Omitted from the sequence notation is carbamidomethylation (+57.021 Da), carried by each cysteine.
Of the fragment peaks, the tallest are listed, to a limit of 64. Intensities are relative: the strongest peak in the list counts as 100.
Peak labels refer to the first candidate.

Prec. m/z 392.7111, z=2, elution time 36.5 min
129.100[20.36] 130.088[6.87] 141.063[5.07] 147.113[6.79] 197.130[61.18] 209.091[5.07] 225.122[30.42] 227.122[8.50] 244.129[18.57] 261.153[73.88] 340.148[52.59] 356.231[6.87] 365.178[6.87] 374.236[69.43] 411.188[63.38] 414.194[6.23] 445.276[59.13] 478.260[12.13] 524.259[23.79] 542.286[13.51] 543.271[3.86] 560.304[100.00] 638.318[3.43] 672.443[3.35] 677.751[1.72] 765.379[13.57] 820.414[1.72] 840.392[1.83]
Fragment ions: 147.113 [y1 +K] | 261.153 [y2 +N] | 374.236 [y3 +L] | 445.276 [y4 +A] | 560.304 [y5 +D] | 225.122 [b2 +[-17.0265]-QL] | 340.148 [b3 +D] | 411.188 [b4 +A] | 524.259 [b5 +L] | 638.318 [b6 +N] | 129.100 [y1-H2O] | 130.088 [y1-NH3] | 244.129 [y2-NH3] | 356.231 [y3-H2O] | 542.286 [y5-H2O] | 543.271 [y5-NH3] | 197.130 [a2] | 414.194 [internal-DALN]
Peptide: [-17.0265]-QLDALNK, probability 0.99
Mods: cyclisation to pyroglutamate on the N-terminus
Elemental formula: C34H57N9O12
Monoisotopic mass: 783.4127 Da
Bonds covered: 5 of 6
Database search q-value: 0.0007

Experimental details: The proteins underwent trypsin digestion.